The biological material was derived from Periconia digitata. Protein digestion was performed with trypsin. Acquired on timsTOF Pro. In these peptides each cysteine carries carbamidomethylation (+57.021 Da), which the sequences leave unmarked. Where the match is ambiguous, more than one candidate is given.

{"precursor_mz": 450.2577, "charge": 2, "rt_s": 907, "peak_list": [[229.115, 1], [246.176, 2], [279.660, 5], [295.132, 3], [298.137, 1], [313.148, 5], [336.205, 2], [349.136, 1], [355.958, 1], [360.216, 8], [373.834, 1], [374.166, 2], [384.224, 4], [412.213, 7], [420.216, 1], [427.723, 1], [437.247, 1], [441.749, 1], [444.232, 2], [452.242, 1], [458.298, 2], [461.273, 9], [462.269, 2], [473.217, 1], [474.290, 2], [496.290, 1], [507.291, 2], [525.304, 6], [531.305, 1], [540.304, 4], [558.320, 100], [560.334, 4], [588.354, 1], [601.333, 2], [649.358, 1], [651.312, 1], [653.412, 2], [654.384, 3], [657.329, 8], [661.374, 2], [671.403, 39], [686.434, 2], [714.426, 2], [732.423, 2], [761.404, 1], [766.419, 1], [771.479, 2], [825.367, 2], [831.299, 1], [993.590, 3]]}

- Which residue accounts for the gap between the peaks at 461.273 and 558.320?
  A residue mass of 97.053, that of proline (P), matches the observed gap of 97.047.

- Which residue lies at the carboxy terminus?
  Residue: lysine (K).

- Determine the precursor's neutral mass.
  The neutral mass is 898.501 Da, from (m/z − 1.00728) × 2.

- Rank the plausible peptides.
  EVLPTNVK (prob. 0.95)

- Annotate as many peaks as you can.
  229.12 b2 | 246.18 y2 | 279.66 y5++ | 313.15 int. PTN | 336.21 y6++ | 360.22 y3 | 412.21 int. PTNV | 441.75 p-NH3++ | 461.27 y4 | 540.30 b5 | 558.32 y5 | 654.38 y6-NH3 | 671.40 y6

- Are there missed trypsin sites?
  None present.

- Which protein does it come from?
  Aminopeptidase (PDIGIT_LOCUS14916, A0A9W4USV9), residues 127 to 134.